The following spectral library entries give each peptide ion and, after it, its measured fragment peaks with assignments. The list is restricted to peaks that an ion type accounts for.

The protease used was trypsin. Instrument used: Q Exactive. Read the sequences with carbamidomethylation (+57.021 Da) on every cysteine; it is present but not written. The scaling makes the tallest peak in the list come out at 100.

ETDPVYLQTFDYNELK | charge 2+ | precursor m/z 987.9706
MZ 101.071 INT 37 <imm(Q)>
MZ 120.081 INT 26 <imm(F)>
MZ 129.102 INT 53 <y1-18>
MZ 130.086 INT 13 <y1-17>
MZ 136.076 INT 100 <imm(Y)>
MZ 147.113 INT 53 <y1>
MZ 213.087 INT 42 <b2-18>
MZ 260.197 INT 23 <y2>
MZ 312.155 INT 47 <internal DPV>
MZ 328.113 INT 23 <b3-18>
MZ 360.192 INT 72 <internal PVY>
MZ 371.228 INT 21 <y3-18>
MZ 425.167 INT 55 <b4-18>
MZ 443.179 INT 14 <b4>
MZ 503.282 INT 33 <y4>
MZ 524.230 INT 29 <b5-18>
MZ 542.243 INT 31 <b5>
MZ 666.344 INT 78 <y5>
MZ 781.369 INT 25 <y6>
MZ 928.434 INT 21 <y7>
MZ 1029.481 INT 74 <y8>
MZ 1157.538 INT 36 <y9>
MZ 1270.635 INT 65 <y10>
P(correct): 0.99

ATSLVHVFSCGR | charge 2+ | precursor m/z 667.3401
MZ 110.072 INT 17 <imm(H)>
MZ 112.088 INT 6 <imm(R-17)>
MZ 120.081 INT 100 <imm(F)>
MZ 133.044 INT 4 <imm(C(cam))>
MZ 145.097 INT 8 <a2>
MZ 155.082 INT 5 <b2-18>
MZ 158.094 INT 10 <y1-17>
MZ 173.092 INT 8 <b2>
MZ 175.120 INT 22 <y1>
MZ 242.114 INT 13 <b3-18>
MZ 355.199 INT 3 <b4-18>
MZ 431.703 INT 7 <y7^2>
MZ 479.205 INT 3 <y4>
MZ 626.274 INT 19 <y5>
MZ 725.341 INT 17 <y6>
MZ 845.380 INT 2 <y7-17>
MZ 862.400 INT 33 <y7>
MZ 961.471 INT 8 <y8>
P(correct): 0.98

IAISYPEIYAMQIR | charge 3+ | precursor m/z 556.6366
MZ 101.071 INT 10 <imm(Q)>
MZ 102.056 INT 7 <imm(E)>
MZ 104.054 INT 8 <imm(M)>
MZ 112.088 INT 2 <imm(R-17)>
MZ 136.076 INT 100 <imm(Y)>
MZ 157.134 INT 17 <a2>
MZ 158.093 INT 8 <y1-17>
MZ 175.120 INT 42 <y1>
MZ 183.113 INT 2 <internal IS-18>
MZ 185.129 INT 19 <b2>
MZ 199.108 INT 12 <internal PE-28>
MZ 201.124 INT 7 <internal IS>
MZ 207.114 INT 11 <internal YA-28>
MZ 223.108 INT 6 <internal SY-28>
MZ 227.103 INT 35 <internal PE>
MZ 235.109 INT 6 <internal YA>
MZ 249.160 INT 2 <internal IY-28>
MZ 251.104 INT 4 <internal SY>
MZ 254.150 INT 8 <internal AIS-18>
MZ 260.108 INT 8 <internal MQ>
MZ 271.177 INT 12 <y2-17>
MZ 272.159 INT 2 <internal AIS>
MZ 277.155 INT 2 <internal IY>
MZ 288.204 INT 12 <y2>
MZ 298.215 INT 3 <b3>
MZ 331.145 INT 5 <internal AMQ>
MZ 340.187 INT 12 <internal PEI>
MZ 346.178 INT 9 <internal ISY-18>
MZ 364.187 INT 2 <internal ISY>
MZ 366.150 INT 2 <internal YAM>
MZ 367.235 INT 6 <b4-18>
MZ 390.167 INT 2 <internal YPE>
MZ 399.240 INT 2 <y3-17>
MZ 416.262 INT 13 <y3>
MZ 435.224 INT 10 <internal AISY>
MZ 530.282 INT 2 <y4-17>
MZ 547.305 INT 35 <y4>
MZ 618.342 INT 58 <y5>
MZ 781.403 INT 62 <y6>
MZ 894.489 INT 14 <y7>
MZ 1120.583 INT 15 <y9>
P(correct): 0.99

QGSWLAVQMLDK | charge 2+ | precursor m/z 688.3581
MZ 101.070 INT 29 <a1>
MZ 104.054 INT 12 <imm(M)>
MZ 129.103 INT 52 <y1-18>
MZ 130.087 INT 24 <y1-17>
MZ 143.118 INT 9 <internal AV-28>
MZ 145.061 INT 4 <internal GS>
MZ 147.113 INT 44 <y1>
MZ 157.133 INT 3 <internal LA-28>
MZ 158.093 INT 10 <a2>
MZ 159.092 INT 100 <imm(W)>
MZ 168.077 INT 26 <b2-18>
MZ 169.061 INT 16 <b2-17>
MZ 171.113 INT 15 <internal AV>
MZ 185.129 INT 5 <internal LA>
MZ 186.088 INT 28 <b2>
MZ 228.135 INT 23 <internal VQ>
MZ 232.112 INT 2 <internal QM-28>
MZ 244.129 INT 8 <y2-18>
MZ 255.111 INT 21 <b3-18>
MZ 256.093 INT 11 <b3-17>
MZ 260.107 INT 12 <internal QM>
MZ 262.140 INT 51 <y2>
MZ 273.120 INT 19 <b3>
MZ 284.196 INT 2 <internal LAV>
MZ 299.172 INT 63 <internal AVQ>
MZ 313.129 INT 5 <internal GSW-18>
MZ 331.143 INT 3 <internal GSW>
MZ 359.174 INT 10 <internal VQM>
MZ 360.159 INT 3 <internal MLD>
MZ 371.210 INT 4 <internal WLA>
MZ 373.192 INT 9 <internal QML>
MZ 375.224 INT 31 <y3>
MZ 387.206 INT 3 <internal SWL>
MZ 412.254 INT 3 <internal LAVQ>
MZ 430.215 INT 15 <internal AVQM>
MZ 441.188 INT 10 <b4-18>
MZ 442.173 INT 40 <b4-17>
MZ 488.218 INT 8 <internal QMLD>
MZ 506.267 INT 43 <y4>
MZ 543.296 INT 7 <y9-18^2>
MZ 554.274 INT 10 <b5-18>
MZ 555.261 INT 6 <b5-17>
MZ 616.310 INT 9 <y5-18>
MZ 617.299 INT 29 <y5-17>
MZ 625.307 INT 28 <b6-18>
MZ 634.324 INT 21 <y5>
MZ 724.374 INT 18 <b7-18>
MZ 733.392 INT 31 <y6>
MZ 804.431 INT 57 <y7>
MZ 852.433 INT 11 <b8-18>
MZ 853.425 INT 4 <b8-17>
MZ 917.509 INT 25 <y8>
MZ 983.470 INT 5 <b9-18>
P(correct): 0.99

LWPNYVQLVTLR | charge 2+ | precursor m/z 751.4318
MZ 159.092 INT 27 <imm(W)>
MZ 175.119 INT 27 <y1>
MZ 212.103 INT 80 <internal PN>
MZ 272.175 INT 33 <a2>
MZ 375.167 INT 52 <internal PNY>
MZ 389.246 INT 10 <y3>
MZ 488.318 INT 12 <y4>
MZ 601.405 INT 14 <y5>
MZ 729.465 INT 69 <y6>
MZ 828.527 INT 34 <y7>
MZ 991.592 INT 23 <y8>
MZ 1105.635 INT 36 <y9>
MZ 1202.696 INT 100 <y10>
P(correct): 0.99